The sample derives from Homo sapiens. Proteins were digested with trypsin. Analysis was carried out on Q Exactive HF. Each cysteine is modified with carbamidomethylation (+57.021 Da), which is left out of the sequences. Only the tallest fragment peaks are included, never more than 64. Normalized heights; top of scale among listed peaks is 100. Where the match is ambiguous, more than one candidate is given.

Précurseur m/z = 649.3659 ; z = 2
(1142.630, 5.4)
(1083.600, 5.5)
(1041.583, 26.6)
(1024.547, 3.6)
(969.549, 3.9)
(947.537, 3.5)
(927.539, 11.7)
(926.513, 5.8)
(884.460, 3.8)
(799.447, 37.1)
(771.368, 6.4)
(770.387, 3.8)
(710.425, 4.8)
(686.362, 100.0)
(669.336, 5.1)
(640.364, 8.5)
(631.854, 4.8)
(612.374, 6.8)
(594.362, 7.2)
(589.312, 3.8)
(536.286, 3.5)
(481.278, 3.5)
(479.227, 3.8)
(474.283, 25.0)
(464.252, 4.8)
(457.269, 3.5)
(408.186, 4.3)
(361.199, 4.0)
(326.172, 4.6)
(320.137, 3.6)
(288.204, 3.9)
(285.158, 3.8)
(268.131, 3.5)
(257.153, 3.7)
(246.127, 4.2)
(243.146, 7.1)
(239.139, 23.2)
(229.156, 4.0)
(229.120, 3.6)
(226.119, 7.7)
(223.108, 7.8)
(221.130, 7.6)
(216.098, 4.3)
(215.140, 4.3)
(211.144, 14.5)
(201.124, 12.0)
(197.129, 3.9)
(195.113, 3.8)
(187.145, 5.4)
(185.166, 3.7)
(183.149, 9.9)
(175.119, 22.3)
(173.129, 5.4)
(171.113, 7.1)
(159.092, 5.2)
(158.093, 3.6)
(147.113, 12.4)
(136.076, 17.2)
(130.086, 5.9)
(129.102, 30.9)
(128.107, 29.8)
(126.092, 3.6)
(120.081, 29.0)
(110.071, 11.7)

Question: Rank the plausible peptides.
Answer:
  (ac)-LTNKLPDLWR (prob. 0.90)

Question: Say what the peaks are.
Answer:
a1+	128.107
y1-NH3+	158.093
immonium W	159.092
y1+	175.119
int LP-CO	183.149
int DL-CO	201.124
int LP	211.144
int TN	216.098
int DL	229.120
a2+	229.156
b2-H2O+	239.139
int NK	243.146
b2+	257.153
int LPD	326.172
y2+	361.199
y3+	474.283
b4-H2O+	481.278
y4+	589.312
b5-H2O+	594.362
b5+	612.374
parent-H2O++	640.364
y5-NH3+	669.336
y5+	686.362
y6+	799.447
y7+	927.539
y8-NH3+	1024.547
y8+	1041.583
y9+	1142.630

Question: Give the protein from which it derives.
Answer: Laminin subunit alpha-3 (LAMA3, Q16787), residues 2342 to 2351.

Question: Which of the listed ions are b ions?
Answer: b2 and b5.